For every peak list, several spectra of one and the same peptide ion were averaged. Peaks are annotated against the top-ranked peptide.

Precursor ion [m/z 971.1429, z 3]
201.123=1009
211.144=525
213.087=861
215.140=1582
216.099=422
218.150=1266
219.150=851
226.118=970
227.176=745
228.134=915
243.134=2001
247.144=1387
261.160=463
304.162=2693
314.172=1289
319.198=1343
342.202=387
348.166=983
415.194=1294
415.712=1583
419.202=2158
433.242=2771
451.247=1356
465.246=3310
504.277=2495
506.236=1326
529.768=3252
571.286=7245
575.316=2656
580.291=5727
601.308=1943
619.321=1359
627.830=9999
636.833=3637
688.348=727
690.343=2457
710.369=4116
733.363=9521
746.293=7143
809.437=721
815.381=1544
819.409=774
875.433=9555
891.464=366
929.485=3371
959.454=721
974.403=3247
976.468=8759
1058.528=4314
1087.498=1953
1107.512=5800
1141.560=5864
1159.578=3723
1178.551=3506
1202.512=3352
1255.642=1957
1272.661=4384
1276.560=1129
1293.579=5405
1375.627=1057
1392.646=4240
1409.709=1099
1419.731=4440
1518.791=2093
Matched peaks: y2 (218.150) | y3 (319.198) | y4 (433.242) | y5 (504.277) | y6 (575.316) | y7 (690.343) | y9 (875.433) | y10 (976.468) | y11 (1107.512) | y12 (1178.551) | y13 (1293.579) | y14 (1392.646) | b3 (348.166) | b4 (419.202) | b5 (506.236) | b6 (619.321) | y2-NH3 (201.123) | y10-NH3 (959.454) | y13-NH3 (1276.560) | y14-NH3 (1375.627) | b6-H2O (601.308) | b12-H2O (1255.642) | int(VVD) (314.172)
Candidate peptides:
  Q[Gln->pyro-Glu]VHASIN[Deamidated]PVETLFVVDAMTGQDAANTAK [very high, 98%]
Formula: C126H199N33O44S
Monoisotopic mass: 2910.4069 Da
Intensity explained: 36%
Species: Escherichia coli

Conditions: Material from Escherichia coli was analysed. Fragmentation: HCD.